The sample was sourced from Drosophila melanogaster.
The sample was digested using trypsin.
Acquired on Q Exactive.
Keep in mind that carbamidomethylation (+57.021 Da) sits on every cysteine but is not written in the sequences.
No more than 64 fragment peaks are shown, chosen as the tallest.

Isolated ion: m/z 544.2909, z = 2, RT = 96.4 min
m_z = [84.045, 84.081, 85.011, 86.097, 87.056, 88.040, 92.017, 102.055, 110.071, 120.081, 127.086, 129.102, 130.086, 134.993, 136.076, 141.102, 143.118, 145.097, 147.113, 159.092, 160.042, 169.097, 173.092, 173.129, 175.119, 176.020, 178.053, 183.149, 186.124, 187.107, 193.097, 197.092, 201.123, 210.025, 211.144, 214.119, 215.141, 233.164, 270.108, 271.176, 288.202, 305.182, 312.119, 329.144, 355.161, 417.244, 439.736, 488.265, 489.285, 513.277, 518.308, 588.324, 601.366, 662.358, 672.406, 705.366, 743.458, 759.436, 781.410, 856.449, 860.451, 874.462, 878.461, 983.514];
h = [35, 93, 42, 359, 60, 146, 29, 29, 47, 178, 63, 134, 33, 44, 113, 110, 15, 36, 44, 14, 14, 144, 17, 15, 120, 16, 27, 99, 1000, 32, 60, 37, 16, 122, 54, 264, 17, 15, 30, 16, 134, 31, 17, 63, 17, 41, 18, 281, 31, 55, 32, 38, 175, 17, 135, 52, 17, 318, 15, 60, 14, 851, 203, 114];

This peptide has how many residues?
A total of 10 residues.

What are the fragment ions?
immonium E-H2O at 84.045; immonium L/I at 86.097; a1 at 87.056; immonium D at 88.040; immonium E at 102.055; y1 at 175.119; a2 at 186.124; b2-NH3 at 197.092; b2 at 214.119; y2-NH3 at 271.176; y2 at 288.202; b3-NH3 at 312.119; b3 at 329.144; y3 at 417.244; y5 at 601.366; y6 at 672.406; y7 at 759.436; y8-H2O at 856.449; y8 at 874.462

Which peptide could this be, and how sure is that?
NVDSALAELR, 0.99

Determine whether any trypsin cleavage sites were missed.
It has none.

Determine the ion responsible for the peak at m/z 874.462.
mz=874.462; ion=y8; description=the last 8 residues (DSALAELR), charge 1+